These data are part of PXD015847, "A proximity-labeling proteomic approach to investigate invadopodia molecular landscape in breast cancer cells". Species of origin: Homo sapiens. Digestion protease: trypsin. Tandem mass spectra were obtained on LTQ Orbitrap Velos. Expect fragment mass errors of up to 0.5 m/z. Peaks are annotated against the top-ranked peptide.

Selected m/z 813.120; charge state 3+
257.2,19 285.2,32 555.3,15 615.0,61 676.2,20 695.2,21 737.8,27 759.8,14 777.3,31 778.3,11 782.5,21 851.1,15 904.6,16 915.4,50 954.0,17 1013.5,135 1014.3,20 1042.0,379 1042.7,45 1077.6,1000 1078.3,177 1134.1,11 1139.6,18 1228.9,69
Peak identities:
615.0 → y5
737.8 → y13++
915.4 → y16++ +EII
1013.5 → y18++ +PV
1042.0 → y19++ +G
1077.6 → y20++ +A
ID: [Carbamidomethyl]-NLAGPVEIIGNIMEISNLLNKK - 0.35 or another sequence or form - 0.65
Neutral mass: 2436.338 Da